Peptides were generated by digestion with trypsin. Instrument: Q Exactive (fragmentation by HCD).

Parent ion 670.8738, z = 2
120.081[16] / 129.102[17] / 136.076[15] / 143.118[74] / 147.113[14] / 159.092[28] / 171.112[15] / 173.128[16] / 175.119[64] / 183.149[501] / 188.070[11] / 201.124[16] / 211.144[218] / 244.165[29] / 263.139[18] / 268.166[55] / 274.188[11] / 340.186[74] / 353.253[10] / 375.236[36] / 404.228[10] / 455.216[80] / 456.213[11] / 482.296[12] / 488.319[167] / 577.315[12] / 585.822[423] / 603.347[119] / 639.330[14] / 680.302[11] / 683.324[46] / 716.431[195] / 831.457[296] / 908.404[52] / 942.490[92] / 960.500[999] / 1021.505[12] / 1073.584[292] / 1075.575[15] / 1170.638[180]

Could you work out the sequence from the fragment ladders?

A precursor at m/z 670.8738 with charge 2+ means a neutral mass of 1339.733 Da.

y series read C-terminus first; origin at water plus a proton (19.018):
y1 175.119: +156.101 = R
y2 274.188: +99.069 = V
y3 375.236: +101.048 = T
y4 488.319: +113.083 = L/I
y5 603.347: +115.028 = D
y6 716.431: +113.084 = L/I
y7 831.457: +115.026 = D
y8 960.500: +129.043 = E
y9 1073.584: +113.084 = L/I
y10 1170.638: +97.054 = P
Subtract the last y ion from the whole peptide (MH+): 170.10 = a gap that fits A + V, or G + L/I (order open)

Start at 1.007 (a proton) and follow the b series from the N-terminus:
b2 171.112: +170.105 = a gap that fits A + V, or G + L/I (order open)
b3 268.166: +97.054 = P

That gives [170.105 Da]PLEDLDLTVR; these steps do not settle the rest. L is written for L/I.

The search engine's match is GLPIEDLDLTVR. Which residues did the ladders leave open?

170.105: GL, 170.106 by calculation
Calculated mass 1339.735 Da; observed 1339.733 Da.

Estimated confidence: 0.99
Matched peaks: 143.118 (a2); 171.112 (b2); 173.128 (int TV-28); 175.119 (y1); 183.149 (int LP-28); 201.124 (int TV); 211.144 (int LP); 268.166 (b3); 274.188 (y2); 340.186 (int PIE); 375.236 (y3); 455.216 (int PIED); 488.319 (y4); 585.822 (y10^2+); 603.347 (y5); 683.324 (int PIEDLD); 716.431 (y6); 831.457 (y7); 942.490 (y8-18); 960.500 (y8); 1073.584 (y9); 1170.638 (y10)